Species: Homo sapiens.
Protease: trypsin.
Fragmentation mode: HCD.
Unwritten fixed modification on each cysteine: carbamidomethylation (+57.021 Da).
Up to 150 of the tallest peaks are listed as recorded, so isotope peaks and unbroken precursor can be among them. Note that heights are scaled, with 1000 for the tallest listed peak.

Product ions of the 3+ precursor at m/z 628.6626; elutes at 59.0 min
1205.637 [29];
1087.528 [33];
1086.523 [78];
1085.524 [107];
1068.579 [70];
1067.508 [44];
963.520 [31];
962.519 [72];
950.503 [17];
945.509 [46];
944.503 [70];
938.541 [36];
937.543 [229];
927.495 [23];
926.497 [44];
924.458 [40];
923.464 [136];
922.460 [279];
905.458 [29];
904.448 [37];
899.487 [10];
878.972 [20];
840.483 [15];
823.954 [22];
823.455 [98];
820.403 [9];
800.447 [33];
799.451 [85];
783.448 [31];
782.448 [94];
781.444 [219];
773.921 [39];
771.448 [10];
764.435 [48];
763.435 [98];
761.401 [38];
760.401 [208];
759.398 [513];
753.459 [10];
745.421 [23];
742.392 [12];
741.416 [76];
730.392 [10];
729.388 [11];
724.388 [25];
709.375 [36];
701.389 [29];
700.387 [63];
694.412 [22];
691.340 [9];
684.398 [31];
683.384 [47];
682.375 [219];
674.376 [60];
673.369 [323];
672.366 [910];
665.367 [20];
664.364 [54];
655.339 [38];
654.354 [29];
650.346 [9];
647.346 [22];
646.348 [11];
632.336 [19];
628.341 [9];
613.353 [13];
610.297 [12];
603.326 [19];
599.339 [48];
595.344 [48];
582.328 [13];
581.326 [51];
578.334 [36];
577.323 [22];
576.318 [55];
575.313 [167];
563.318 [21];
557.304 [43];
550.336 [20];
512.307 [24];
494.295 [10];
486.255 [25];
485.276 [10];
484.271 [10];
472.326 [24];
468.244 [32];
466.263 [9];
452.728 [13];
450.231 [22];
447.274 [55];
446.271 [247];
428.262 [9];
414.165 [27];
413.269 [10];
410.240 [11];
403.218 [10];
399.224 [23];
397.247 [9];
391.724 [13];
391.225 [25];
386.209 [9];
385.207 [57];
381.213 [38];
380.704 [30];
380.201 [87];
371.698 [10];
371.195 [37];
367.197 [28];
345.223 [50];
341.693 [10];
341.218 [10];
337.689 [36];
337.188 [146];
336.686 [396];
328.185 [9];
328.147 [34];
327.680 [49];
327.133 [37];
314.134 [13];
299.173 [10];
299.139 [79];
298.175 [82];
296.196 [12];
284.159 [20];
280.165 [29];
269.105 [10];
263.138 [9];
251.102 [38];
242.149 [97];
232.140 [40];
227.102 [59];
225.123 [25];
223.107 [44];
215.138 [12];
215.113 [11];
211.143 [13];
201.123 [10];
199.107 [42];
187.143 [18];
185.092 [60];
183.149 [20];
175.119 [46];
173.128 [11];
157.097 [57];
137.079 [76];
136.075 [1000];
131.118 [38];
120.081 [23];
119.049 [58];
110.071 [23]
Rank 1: SPLSTLTVYYSPETIGR
Confidence in the match: 0.99
Formula: C85H134N20O28
Theoretical neutral mass: 1882.9676 Da
Precursor mass error: -0.9 ppm
Explained intensity: 79%
Species: Homo sapiens
Order not shown by the fragments: S1-P2
Ion assignments: imm Y = 136.075 | imm Y M+1 = 137.079 | a2 = 157.097 | internal LS-CO = 173.128 | y1 = 175.119 | internal PL-CO = 183.149 | b2 = 185.092 | internal TL-CO = 187.143 | internal PE-CO = 199.107 | internal LS = 201.123 | internal PL = 211.143 | y2-NH3 = 215.113 | internal TL = 215.138 | internal YS-CO = 223.107 | internal PE = 227.102 | y2 = 232.140 | internal YS = 251.102 | internal VY = 263.138 | b3-H2O = 280.165 | b3 = 298.175 | internal YY-CO = 299.139 | internal SPE = 314.134 | internal YY = 327.133 | y6-H2O++ = 327.680 | internal PET = 328.147 | y6-H2O++ M+1 = 328.185 | y6++ = 336.686 | y6++ M+1 = 337.188 | y6++ M+2 = 337.689 | y3 = 345.223 | b4-H2O = 367.197 | y7-H2O++ = 371.195 | y7-H2O++ M+1 = 371.698 | y7++ = 380.201 | y7++ M+1 = 380.704 | b4 = 385.207 | b4 M+1 = 386.209 | internal PLST = 399.224 | internal STLT = 403.218 | internal YYS = 414.165 | y4-H2O = 428.262 | y4 = 446.271 | y4 M+1 = 447.274 | y8-H2O++ = 452.728 | b5-H2O = 468.244 | b5 = 486.255 | internal PLSTL = 512.307 | y5-H2O = 557.304 | y5 = 575.313 | y5 M+1 = 576.318 | y5 M+2 = 577.323 | b6-H2O = 581.326 | b6-H2O M+1 = 582.328 | b6 = 599.339 | internal PLSTLT = 613.353 | y6-H2O = 654.354 | y6-NH3 = 655.339 | y6 = 672.366 | y6 M+1 = 673.369 | y6 M+2 = 674.376 | b7-H2O = 682.375 | b7-H2O M+1 = 683.384 | b7 = 700.387 | b7 M+1 = 701.389 | y7 = 759.398 | y7 M+1 = 760.401 | y7 M+2 = 761.401 | b8-H2O = 781.444 | b8-H2O M+1 = 782.448 | b8-H2O M+2 = 783.448 | b8 = 799.451 | b8 M+1 = 800.447 | y8-H2O = 904.448 | y8-H2O M+1 = 905.458 | y8 = 922.460 | y8 M+1 = 923.464 | b9-H2O = 944.503 | b9-H2O M+1 = 945.509 | b9 = 962.519 | b9 M+1 = 963.520 | y9-H2O = 1067.508 | y9 = 1085.524 | y9 M+1 = 1086.523 | y9 M+2 = 1087.528